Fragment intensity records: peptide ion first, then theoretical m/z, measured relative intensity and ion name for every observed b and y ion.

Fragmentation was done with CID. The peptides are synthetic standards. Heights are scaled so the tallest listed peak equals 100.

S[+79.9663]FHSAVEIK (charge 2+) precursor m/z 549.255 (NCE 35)
260.197   100 y2
355.139   7 b6++
389.239   7 y3
392.222   50 y7++
419.660   1 b7++
452.133   13 b3
465.756   44 y8++
476.202   1 b8++
488.308   7 y4
539.165   4 b4
559.345   9 y5
610.202   4 b5
646.377   71 y6
709.271   7 b6
783.436   5 y7
838.313   52 b7
951.397   12 b8

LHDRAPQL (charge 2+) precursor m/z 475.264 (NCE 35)
251.150   33 b2
345.688   3 b6++
357.213   12 y3
366.177   4 b3
409.717   100 b7++
418.722   61 y7++
428.250   2 y4
522.278   3 b4
584.352   6 y5
593.315   14 b5
690.368   2 b6
699.378   53 y6
818.427   3 b7
836.437   2 y7

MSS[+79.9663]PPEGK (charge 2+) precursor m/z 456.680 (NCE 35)
147.113   5 y1
204.134   29 y2
215.618   4 y4++
219.080   37 b2
264.145   3 y5++
333.177   9 y3
347.644   8 y6++
386.078   55 b3
391.160   10 y7++
430.230   35 y4
483.131   5 b4
527.282   100 y5
694.281   53 y6
709.226   24 b6
766.248   5 b7
781.313   78 y7

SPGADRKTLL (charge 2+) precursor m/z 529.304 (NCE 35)
185.092   9 b2
242.114   9 b3
245.186   7 y2
313.151   7 b4
315.719   4 y5++
346.234   2 y3
356.690   4 b7++
407.214   21 b8++
408.751   4 y7++
428.178   29 b5
437.261   69 y8++
463.756   100 b9++
474.329   4 y4
485.788   77 y9++
584.279   5 b6
630.430   33 y5
712.374   27 b7
745.457   15 y6
813.421   9 b8
816.494   13 y7
873.515   30 y8
926.505   2 b9

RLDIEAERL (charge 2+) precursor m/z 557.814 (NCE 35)
270.192   8 b2
288.203   25 y2
385.219   96 b3
488.283   46 y4
492.267   50 b8++
498.303   12 b4
617.325   25 y5
627.346   54 b5
698.383   21 b6
730.409   100 y6
827.426   50 b7
845.436   21 y7
958.520   12 y8

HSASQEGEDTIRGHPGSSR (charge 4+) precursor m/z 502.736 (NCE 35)
175.119   2 y1
225.098   9 b2
252.132   100 y5++
262.151   1 y2
296.135   2 b3
320.662   4 y6++
322.846   2 y9+++
349.183   10 y3
356.528   17 y10+++
383.167   5 b4
394.871   15 y11+++
406.204   29 y4
427.223   2 y8++
437.869   3 b12+++
437.885   4 y12+++
456.892   32 y13+++
483.765   11 y9++
511.226   8 b5
521.707   2 b10++
534.289   10 y10++
534.913   9 b15+++
542.592   3 y15+++
553.921   6 b16+++
571.603   16 y16+++
582.931   1 b17+++
591.802   27 y11++
595.282   26 y17+++
624.293   32 y18+++
640.269   11 b6
656.300   12 b12++
684.811   65 b13++
697.290   5 b7
749.356   24 y14++
753.340   80 b14++
813.385   3 y15++
826.333   3 b8
856.901   5 y16++
941.360   3 b9

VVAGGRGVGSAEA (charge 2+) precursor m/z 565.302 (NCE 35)
219.098   5 y2
270.181   7 b3
290.135   4 y3
299.177   2 b7++
327.203   5 b4
377.167   3 y4
384.224   1 b5
420.738   2 b10++
430.715   5 y10++
434.188   20 y5
456.257   8 b11++
520.778   100 b12++
533.257   7 y6
540.325   8 b6
590.278   5 y7
597.347   3 b7
696.415   51 b8
746.379   9 y8
753.437   8 b9
803.401   15 y9
840.469   14 b10
860.422   39 y10
911.506   26 b11

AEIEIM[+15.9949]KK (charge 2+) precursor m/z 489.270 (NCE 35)
147.113   1 y1
201.087   23 b2
275.208   2 y2
314.171   6 b3
389.231   100 y6++
422.243   9 y3
443.214   8 b4
453.752   11 y7++
535.327   22 y4
556.298   2 b5
664.370   36 y5
703.333   2 b6
777.454   38 y6

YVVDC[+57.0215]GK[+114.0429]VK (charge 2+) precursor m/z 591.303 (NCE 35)
246.181   3 y2
263.139   41 b2
353.189   4 y5++
362.207   7 b3
410.703   1 y6++
460.237   49 y7++
477.234   11 b4
488.319   3 y3
509.771   8 y8++
545.341   17 y4
637.265   3 b5
694.286   1 b6
705.371   29 y5
820.398   60 y6
919.467   100 y7
936.424   5 b7
1018.535   2 y8
1035.493   10 b8

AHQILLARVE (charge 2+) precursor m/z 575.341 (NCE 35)
209.103   48 b2
247.129   6 y2
337.162   38 b3
403.230   25 y3
407.263   4 y7++
450.246   30 b4
452.280   57 b8++
471.293   1 y8++
474.267   38 y4
501.814   83 b9++
539.822   25 y9++
563.330   33 b5
587.351   36 y5
676.414   28 b6
700.435   59 y6
747.451   20 b7
813.519   63 y7
903.552   14 b8
941.578   100 y8
1002.621   4 b9

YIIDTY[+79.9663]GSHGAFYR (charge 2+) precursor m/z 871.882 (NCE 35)
277.155   7 b2
338.182   8 y2
390.239   3 b3
447.714   1 y8++
485.251   15 y3
505.266   6 b4
556.288   11 y4
569.229   3 y9++
594.242   1 b10++
606.313   3 b5
613.309   41 y5
619.753   18 y10++
677.267   45 y11++
703.295   2 b12++
733.809   100 y12++
750.368   24 y6
784.826   5 b13++
790.351   14 y13++
837.400   13 y7
849.343   21 b6
894.422   40 y8
906.365   1 b7
993.396   6 b8
1130.455   18 b9
1137.451   26 y9
1187.477   5 b10
1238.499   29 y10
1258.514   11 b11
1353.526   26 y11
1405.582   10 b12
1466.610   13 y12
1568.646   9 b13
1579.694   2 y13

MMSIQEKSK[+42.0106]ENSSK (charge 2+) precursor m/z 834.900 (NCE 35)
234.145   1 y2
263.088   7 b2
321.177   9 y3
350.120   13 b3
435.220   30 y4
463.204   3 b4
539.772   2 y9++
553.273   2 b9++
564.262   21 y5
591.263   6 b5
603.802   6 y10++
617.794   1 b10++
660.344   30 y11++
674.815   2 b11++
703.860   100 y12++
718.331   3 b12++
720.305   13 b6
734.368   24 y6
761.847   3 b13++
769.380   25 y13++
821.400   90 y7
848.400   3 b7
935.432   11 b8
949.495   66 y8
1078.537   60 y9
1105.538   13 b9
1206.596   40 y10
1234.581   25 b10
1319.680   6 y11
1348.624   8 b11
1406.712   13 y12
1435.656   6 b12
1522.688   4 b13

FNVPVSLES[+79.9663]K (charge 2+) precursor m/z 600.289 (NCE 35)
262.119   51 b2
314.111   2 y2
322.139   1 y5++
361.187   29 b3
420.199   3 y7++
443.154   2 y3
458.240   2 b4
469.733   4 y8++
556.238   5 y4
557.308   14 b5
643.270   13 y5
644.340   4 b6
742.338   7 y6
757.424   2 b7
839.391   100 y7
886.467   2 b8
938.459   15 y8
1052.502   2 y9
1053.465   2 b9

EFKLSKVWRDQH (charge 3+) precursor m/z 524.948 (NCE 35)
156.077   21 y1
284.135   36 y2
371.175   7 y5++
420.709   29 y6++
484.757   14 y7++
509.790   50 b8++
528.273   7 y8++
584.815   57 y9++
587.840   7 b9++
645.354   100 b10++
648.862   36 y10++
709.383   71 b11++
722.396   7 y11++
741.343   14 y5